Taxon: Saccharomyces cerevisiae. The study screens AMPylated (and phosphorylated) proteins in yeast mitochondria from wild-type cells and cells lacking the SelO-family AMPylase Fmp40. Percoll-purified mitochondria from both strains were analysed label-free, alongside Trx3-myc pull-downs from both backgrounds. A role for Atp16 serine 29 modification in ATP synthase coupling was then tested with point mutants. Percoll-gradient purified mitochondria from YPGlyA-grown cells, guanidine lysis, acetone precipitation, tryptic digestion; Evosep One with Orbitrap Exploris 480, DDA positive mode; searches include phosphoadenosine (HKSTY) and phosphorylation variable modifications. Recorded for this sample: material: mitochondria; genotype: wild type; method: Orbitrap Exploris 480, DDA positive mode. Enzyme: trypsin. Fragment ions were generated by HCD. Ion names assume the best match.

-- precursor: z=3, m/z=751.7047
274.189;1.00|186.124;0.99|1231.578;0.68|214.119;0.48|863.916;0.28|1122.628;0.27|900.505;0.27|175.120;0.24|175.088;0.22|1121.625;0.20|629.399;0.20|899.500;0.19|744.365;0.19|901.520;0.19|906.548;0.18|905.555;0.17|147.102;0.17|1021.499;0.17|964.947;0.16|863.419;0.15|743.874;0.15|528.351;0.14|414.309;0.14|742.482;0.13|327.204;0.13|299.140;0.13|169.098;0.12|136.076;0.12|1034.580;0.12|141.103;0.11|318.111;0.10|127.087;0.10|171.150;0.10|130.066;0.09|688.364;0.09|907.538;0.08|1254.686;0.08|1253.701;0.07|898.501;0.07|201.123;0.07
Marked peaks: 414.309 [y3], 528.351 [y4], 629.399 [y5], 742.482 [y6], 905.555 [y7], 1121.625 [y9], 214.119 [b2], 327.204 [b3], 186.124 [a2], 136.076 [immonium Y], 1122.628 [y9 13C]
Best candidate: NVLWDENNM[Oxidation]SEYLTNPK[Trimethyl]K (confidence 65%); alternatively NVLWDENNM[Oxidation]SEYLTNPKK[Trimethyl] (confidence 25%)
Source protein: Cytochrome c isoform 1 (CYC1, P00044)
Position in protein: 62-79
Observed mass: 2252.092 Da